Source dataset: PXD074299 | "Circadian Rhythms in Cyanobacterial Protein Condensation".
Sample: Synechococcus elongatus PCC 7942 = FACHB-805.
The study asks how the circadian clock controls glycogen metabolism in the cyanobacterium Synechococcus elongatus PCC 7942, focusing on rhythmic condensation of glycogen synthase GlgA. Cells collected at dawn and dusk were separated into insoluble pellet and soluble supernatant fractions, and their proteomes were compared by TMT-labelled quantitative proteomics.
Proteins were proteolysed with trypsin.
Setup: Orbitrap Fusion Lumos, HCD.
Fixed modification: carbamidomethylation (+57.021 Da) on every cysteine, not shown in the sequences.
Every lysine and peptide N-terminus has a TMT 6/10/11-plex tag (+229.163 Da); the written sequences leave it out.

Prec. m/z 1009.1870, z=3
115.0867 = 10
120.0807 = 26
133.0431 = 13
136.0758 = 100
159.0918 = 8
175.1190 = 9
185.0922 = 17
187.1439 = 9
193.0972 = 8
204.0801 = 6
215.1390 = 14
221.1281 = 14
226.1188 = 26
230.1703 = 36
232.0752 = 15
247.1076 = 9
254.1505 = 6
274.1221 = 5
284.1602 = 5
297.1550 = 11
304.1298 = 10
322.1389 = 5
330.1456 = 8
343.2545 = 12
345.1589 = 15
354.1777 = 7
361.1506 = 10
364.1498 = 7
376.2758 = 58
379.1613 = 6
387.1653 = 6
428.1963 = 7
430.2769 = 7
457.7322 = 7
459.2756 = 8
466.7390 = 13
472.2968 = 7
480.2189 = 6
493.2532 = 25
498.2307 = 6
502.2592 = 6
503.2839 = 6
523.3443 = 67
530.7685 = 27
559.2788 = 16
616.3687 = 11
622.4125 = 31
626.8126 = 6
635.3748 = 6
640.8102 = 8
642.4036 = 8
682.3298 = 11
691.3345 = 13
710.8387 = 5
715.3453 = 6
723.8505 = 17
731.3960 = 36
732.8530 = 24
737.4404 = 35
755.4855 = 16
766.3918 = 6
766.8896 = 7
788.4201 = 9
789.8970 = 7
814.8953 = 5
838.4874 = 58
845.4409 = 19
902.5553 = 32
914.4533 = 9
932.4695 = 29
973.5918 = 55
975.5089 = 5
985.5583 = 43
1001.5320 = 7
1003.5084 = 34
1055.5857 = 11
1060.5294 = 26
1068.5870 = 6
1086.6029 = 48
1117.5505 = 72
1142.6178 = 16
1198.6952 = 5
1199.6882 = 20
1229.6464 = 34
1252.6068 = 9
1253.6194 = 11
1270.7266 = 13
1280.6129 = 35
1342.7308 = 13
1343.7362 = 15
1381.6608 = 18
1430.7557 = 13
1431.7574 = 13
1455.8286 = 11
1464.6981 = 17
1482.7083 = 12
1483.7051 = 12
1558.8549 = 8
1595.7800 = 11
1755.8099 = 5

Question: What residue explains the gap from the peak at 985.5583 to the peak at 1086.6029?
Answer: Gap 101.0446: threonine (T), residue mass 101.0477.

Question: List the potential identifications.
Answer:
1) LCIDGGSAGGYTTLCALTFTDVFK [99%]

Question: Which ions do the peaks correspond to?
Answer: imm F 120.08, imm C(cam) 133.04, imm Y 136.08, int. TL-CO 187.14, int. CA-CO 204.08, int. TL 215.14, tag ion 230.17, int. CA 232.08, int. CI 274.12, int. GYT-H2O 304.13, int. GYT 322.14, b1 343.25, int. LCA 345.16, int. FTD 364.15, y1 376.28, int. GGYT 379.16, b2 503.28, y2 523.34, b3 616.37, y3 622.41, b4 731.40, y4 737.44, b5 788.42, y5 838.49, b6 845.44, b7-H2O 914.45, b7 932.47, a8 975.51, y6 985.56, b8 1003.51, b9 1060.53, y7-H2O 1068.59, y7 1086.60, b10 1117.55, y8 1199.69, a11 1252.61, y22-NH3^2 1253.62, y9 1270.73, b11 1280.61, b12 1381.66, y10 1430.76, y10 isotope 1431.76, b13-H2O 1464.70, b13 1482.71, b13 isotope 1483.71, b14 1595.78, b15 1755.81